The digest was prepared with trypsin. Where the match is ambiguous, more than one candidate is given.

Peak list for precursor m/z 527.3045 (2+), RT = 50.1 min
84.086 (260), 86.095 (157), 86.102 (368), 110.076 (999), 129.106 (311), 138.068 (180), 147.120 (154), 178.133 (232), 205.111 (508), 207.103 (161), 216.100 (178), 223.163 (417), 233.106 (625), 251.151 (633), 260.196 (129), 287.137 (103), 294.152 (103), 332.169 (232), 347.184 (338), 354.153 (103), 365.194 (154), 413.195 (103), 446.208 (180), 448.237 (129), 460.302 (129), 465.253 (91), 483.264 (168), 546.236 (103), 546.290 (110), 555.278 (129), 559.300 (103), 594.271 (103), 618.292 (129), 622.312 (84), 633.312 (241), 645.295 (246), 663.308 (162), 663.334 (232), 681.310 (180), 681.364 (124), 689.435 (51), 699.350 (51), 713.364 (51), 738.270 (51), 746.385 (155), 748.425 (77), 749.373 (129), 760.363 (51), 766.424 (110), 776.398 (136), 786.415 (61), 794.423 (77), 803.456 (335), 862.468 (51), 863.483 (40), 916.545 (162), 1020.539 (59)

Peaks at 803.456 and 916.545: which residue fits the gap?
Difference 113.089, in line with leucine or isoleucine (L/I) (residue mass 113.084).

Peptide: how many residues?
It contains 9 residues.

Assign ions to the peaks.
251.151 is b2, 803.456 is y7, 681.310 is b6, 916.545 is y8, 663.308 is b6-H2O, 86.095 is immonium L/I, 776.398 is b7-H2O, 260.196 is y2, 786.415 is y7-NH3

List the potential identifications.
1) HLEVSDLIK, probability 98%

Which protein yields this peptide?
DUF3971 domain-containing protein (F7209_06725, A0ABD6HVH0, Helicobacter pylori), residues 80 to 88; it is shared, with other genes numbering 12.

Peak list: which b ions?
b2 and b6.

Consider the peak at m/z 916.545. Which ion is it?
Peak m/z 916.545 -> y8: the last 8 residues (LEVSDLIK), charge 1+.

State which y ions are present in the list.
y2, y7 and y8.